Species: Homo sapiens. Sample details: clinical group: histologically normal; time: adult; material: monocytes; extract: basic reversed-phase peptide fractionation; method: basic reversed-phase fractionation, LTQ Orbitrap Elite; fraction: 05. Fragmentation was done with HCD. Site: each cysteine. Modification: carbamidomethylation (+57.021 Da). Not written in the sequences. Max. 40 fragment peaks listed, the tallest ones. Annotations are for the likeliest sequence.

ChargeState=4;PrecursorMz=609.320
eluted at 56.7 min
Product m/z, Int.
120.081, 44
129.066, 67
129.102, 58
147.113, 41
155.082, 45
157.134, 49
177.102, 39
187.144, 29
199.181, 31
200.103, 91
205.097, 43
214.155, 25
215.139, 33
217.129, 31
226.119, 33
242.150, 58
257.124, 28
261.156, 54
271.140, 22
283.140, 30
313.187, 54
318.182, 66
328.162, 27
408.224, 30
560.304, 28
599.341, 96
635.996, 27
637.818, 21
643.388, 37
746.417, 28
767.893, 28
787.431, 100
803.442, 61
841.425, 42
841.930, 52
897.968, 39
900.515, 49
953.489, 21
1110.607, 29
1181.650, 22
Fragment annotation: 147.113 y1 +K | 261.156 y2 +N | 408.224 y3 +F | 746.417 y6 +PQL | 803.442 y7 +G | 1110.607 y10 +GHL | 1181.650 y11 +A | 767.893 y14^2 +ESH | 841.425 y15^2 +F | 897.968 y16^2 +L | 129.066 b2 +AG | 200.103 b3 +A | 328.162 b4 +Q | 129.102 y1-H2O | 953.489 y17-NH3^2 | 257.124 internal-GAQ | 271.140 internal-AQA | 283.140 internal-GPQ | 313.187 internal-QAL | 120.081 immonium F | 841.930 y15^2 iso1
Best candidate: AGAQALQLFESHAGHLGPQLFNK
Reliability: 99%
Modified residues: none | Chemical formula: C110H168N32O31 | Protein's organism: Homo sapiens